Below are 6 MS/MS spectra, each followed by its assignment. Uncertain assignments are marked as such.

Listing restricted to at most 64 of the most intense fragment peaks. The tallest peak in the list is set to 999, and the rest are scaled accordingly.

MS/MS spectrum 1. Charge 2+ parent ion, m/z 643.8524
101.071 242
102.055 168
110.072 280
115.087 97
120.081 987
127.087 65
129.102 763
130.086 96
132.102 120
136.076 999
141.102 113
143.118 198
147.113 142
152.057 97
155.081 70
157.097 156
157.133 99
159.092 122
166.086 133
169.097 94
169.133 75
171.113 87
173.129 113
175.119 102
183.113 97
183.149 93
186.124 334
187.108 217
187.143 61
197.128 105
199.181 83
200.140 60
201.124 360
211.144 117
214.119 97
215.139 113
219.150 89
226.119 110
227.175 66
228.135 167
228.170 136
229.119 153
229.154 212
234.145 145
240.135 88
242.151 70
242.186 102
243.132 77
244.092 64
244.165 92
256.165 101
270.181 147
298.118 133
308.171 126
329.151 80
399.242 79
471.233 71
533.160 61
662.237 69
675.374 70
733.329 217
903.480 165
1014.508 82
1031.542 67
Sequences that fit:
1. GVVQDLQ(deam)QAISK (0.40)
2. GVVQDLQQ(deam)AISK (0.40)
3. anything else (0.20)
Fragment assignments (top candidate): 101.071 is Imm-Q | 129.102 is a2 | 130.086 is y1-NH3 | 147.113 is y1 | 157.097 is b2 | 228.170 is a3 | 234.145 is y2 | 256.165 is b3 | 675.374 is y6 | 903.480 is y8 | 1014.508 is y9-NH3 | 1031.542 is y9

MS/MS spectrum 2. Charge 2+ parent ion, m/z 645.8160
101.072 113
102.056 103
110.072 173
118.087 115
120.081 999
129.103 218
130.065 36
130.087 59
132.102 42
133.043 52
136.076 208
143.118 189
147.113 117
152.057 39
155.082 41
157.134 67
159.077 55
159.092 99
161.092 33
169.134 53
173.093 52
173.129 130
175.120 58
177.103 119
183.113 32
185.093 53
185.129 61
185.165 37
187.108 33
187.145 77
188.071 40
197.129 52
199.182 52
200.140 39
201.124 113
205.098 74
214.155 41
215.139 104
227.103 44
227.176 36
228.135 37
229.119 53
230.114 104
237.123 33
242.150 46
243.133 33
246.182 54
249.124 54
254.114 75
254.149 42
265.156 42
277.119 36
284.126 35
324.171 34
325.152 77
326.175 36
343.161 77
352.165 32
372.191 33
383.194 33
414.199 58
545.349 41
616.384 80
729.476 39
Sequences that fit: unidentified

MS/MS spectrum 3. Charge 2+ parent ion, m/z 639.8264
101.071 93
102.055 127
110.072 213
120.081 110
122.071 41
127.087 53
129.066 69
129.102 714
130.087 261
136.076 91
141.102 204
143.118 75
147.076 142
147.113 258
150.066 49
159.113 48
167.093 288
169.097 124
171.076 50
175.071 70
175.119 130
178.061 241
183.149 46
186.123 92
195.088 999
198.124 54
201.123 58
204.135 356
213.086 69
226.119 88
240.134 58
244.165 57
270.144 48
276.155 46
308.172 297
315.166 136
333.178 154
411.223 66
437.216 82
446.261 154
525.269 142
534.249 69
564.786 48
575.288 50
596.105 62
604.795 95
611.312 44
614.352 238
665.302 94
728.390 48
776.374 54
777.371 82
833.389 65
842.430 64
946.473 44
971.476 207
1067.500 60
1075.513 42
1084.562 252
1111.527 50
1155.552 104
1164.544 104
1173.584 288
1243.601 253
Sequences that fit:
1. GHLENNPALE(cam)K (0.75)
2. anything else (0.25)
Fragment assignments: 102.055 is Imm-E | 110.072 is Imm-H | 129.102 is y1-H2O | 130.087 is y1-NH3 | 141.102 is PA-CO internal | 147.113 is y1 | 167.093 is a2 | 169.097 is PA internal | 195.088 is b2 | 308.172 is b3 | 315.166 is y2-H2O | 333.178 is y2 | 437.216 is b4 | 446.261 is y3 | 611.312 is y10²⁺ | 614.352 is y5 | 665.302 is b6 | 728.390 is y6 | 833.389 is b8 | 842.430 is y7 | 946.473 is b9 | 971.476 is y8 | 1084.562 is y9

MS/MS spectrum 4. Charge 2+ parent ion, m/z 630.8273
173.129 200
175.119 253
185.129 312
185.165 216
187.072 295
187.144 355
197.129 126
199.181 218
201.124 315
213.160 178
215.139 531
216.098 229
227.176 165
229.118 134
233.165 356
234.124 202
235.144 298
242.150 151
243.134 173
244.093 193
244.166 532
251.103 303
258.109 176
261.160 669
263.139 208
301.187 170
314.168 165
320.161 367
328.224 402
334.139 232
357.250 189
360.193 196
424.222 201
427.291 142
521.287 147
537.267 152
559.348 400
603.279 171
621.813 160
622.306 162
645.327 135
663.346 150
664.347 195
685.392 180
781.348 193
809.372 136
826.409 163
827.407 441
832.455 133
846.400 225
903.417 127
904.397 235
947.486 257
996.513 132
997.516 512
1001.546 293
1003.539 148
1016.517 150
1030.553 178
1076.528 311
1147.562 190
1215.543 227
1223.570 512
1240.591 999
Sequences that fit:
1. LAEDFAEQPIK (0.85)
2. anything else (0.15)
Backbone bonds with an ion: 6 of 10
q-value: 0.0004
Fragment assignments: 185.129 is b2 | 314.168 is b3 | 357.250 is y3 | 621.813 is precursor-H2O²⁺ | 622.306 is precursor-NH3²⁺ | 685.392 is y6 | 832.455 is y7 | 904.397 is b8 | 947.486 is y8 | 1076.528 is y9 | 1147.562 is y10

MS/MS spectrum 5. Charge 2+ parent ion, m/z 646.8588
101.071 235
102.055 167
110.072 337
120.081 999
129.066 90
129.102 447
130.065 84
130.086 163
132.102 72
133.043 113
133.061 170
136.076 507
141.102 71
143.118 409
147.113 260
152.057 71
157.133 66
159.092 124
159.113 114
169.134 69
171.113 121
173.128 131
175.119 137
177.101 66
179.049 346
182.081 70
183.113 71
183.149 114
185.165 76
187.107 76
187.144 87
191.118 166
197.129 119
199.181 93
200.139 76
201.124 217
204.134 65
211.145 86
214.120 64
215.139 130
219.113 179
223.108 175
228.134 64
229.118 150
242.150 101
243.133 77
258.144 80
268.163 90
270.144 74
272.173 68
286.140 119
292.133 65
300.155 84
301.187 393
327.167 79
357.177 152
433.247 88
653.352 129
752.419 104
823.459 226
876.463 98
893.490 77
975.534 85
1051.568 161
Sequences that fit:
1. AGIDLAVYETLK (0.99)
Backbone bonds with an ion: 7 of 11
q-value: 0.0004
Fragment assignments: 101.071 is a2 | 102.055 is Imm-E | 129.066 is b2 | 129.102 is y1-H2O | 130.086 is y1-NH3 | 136.076 is Imm-Y | 147.113 is y1 | 242.150 is b3 | 286.140 is GID internal | 300.155 is DLA internal | 357.177 is b4 | 653.352 is y5 | 752.419 is y6 | 823.459 is y7 | 1051.568 is y9

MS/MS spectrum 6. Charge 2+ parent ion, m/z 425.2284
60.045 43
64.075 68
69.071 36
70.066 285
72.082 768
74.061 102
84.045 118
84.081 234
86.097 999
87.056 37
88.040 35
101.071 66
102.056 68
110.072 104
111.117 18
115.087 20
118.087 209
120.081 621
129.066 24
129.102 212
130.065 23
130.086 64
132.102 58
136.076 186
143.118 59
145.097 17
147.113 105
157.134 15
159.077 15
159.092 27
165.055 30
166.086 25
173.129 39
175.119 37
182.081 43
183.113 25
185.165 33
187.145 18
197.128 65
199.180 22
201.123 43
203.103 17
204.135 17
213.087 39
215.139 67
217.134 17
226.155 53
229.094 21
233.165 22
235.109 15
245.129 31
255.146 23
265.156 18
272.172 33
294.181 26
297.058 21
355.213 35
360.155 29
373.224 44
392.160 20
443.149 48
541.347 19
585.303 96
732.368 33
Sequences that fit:
1. KPFPDFV (0.30)
2. anything else (0.70)
Fragment assignments: 70.066 is Imm-P | 72.082 is Imm-V | 84.081 is Imm-K-NH3 | 88.040 is Imm-D | 118.087 is y1 | 120.081 is Imm-F | 226.155 is b2 | 265.156 is y2 | 355.213 is b3-H2O | 360.155 is FPD internal | 373.224 is b3 | 585.303 is b5 | 732.368 is b6

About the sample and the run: This one is from Mus musculus. Proteolysis: trypsin. Mass spectrometer: timsTOF. Peaks come from MaxQuant's processed lists, in which most multiply charged fragments are given as 1+.